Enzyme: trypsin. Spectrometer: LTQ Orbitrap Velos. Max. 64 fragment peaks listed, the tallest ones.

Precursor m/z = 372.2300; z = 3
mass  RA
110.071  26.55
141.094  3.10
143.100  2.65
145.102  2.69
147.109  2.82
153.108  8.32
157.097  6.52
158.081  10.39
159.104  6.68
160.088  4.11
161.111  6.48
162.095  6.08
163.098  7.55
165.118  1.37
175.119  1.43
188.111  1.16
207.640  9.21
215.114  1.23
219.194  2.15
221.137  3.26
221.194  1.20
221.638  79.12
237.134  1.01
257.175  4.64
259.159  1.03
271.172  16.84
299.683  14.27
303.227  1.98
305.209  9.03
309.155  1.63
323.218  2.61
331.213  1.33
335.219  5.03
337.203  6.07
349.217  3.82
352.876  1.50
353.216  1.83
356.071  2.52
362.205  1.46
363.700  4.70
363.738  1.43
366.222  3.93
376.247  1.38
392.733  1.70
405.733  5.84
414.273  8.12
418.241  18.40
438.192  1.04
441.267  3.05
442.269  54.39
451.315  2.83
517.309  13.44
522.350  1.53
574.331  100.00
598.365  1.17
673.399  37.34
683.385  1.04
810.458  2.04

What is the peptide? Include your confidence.
(itraq8)-HVGVSVRG - 85%

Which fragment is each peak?
574.33 [y6] | 221.64 [b1++] | 442.27 [b1] | 673.40 [y7] | 110.07 [imm H] | 418.24 [y4] | 271.17 [b2++] | 299.68 [b3++] | 517.31 [y5] | 414.27 [a1] | 157.10 [internal VG] | 337.20 [y7++] | 366.22 [precursor-H2O+++] | 349.22 [b4++] | 392.73 [b5++] | 331.21 [y3] | 215.11 [y2-NH3] | 598.37 [b3] | 259.16 [y5++]

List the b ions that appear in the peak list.
b1, b2, b3, b4 and b5.

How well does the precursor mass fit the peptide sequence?
The mass error is +10.8 ppm, as the calculated m/z is 372.2260.